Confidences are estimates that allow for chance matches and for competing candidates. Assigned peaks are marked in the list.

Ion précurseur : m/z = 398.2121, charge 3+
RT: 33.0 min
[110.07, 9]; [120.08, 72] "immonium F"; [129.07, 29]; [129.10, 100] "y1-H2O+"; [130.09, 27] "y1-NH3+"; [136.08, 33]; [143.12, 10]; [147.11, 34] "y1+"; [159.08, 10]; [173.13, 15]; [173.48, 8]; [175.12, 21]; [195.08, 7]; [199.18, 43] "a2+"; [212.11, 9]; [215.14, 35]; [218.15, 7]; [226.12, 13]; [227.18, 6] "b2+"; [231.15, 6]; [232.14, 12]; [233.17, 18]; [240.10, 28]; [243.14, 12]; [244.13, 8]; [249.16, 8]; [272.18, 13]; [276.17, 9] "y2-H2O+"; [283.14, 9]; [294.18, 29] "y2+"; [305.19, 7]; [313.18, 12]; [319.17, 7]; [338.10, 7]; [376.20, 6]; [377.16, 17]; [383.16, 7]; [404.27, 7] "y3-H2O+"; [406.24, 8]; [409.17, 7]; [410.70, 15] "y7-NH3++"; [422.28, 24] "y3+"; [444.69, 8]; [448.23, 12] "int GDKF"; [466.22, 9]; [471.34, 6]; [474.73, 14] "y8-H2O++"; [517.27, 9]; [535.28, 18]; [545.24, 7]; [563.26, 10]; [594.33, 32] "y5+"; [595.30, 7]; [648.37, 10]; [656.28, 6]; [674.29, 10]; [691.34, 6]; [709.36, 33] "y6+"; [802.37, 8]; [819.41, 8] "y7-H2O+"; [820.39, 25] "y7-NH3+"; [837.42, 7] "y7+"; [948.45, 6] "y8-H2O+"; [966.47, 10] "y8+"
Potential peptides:
* IIEQDGDKFK [high, 99%]
Modified residues: none
Molecular formula: C53H85N13O18
Calculated mass: 1191.6136 Da
Cleavages seen: 7 of 9
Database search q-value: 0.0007
Observed mass: 1191.614 Da

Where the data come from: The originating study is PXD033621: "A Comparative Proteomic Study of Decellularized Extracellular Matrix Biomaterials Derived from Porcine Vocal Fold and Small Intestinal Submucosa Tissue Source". The sample material stems from Sus scrofa. Recorded for this sample: material: small intestinal submucosa; treatment: decellularized (commercial). Proteins were cut into peptides with trypsin. Acquisition instrument: Orbitrap Fusion.